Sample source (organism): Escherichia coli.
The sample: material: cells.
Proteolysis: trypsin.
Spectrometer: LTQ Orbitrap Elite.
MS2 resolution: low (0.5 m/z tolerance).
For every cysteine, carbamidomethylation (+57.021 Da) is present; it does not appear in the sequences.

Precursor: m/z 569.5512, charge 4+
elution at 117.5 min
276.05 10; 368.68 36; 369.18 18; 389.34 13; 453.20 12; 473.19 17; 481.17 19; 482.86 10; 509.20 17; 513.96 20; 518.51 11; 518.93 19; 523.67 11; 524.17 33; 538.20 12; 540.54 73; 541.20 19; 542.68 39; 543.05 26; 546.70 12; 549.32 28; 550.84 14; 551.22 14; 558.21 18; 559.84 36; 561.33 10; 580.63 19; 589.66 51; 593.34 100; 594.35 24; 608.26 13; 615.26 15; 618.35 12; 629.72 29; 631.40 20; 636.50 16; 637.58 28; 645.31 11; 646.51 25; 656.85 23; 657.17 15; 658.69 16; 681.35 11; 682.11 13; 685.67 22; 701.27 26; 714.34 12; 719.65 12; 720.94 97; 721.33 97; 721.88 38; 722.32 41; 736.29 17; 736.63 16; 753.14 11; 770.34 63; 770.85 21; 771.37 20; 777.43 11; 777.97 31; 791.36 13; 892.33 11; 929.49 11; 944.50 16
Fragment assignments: 276.05 (y2); 389.34 (y3); 593.34 (y5); 770.34 (y14^2); 736.29 (b7); 368.68 (b7^2); 656.85 (b13^2); 721.33 (b14^2); 777.43 (b15^2); 594.35 (y5 M+1)
Possible identities:
1. AHLAPFVPGHSVVQIEGM[Oxidation]LTR | strong
Formula: C102H163N29O28S | Theoretical neutral mass: 2274.1943 Da | Precursor error: -8.2 ppm | Matched intensity: 25% | Bonds covered: 7 of 20 | Neutral mass: 2274.176 Da | Residues whose order the peaks leave open: A1-V7, P8-V13, G17-M18, T20-R21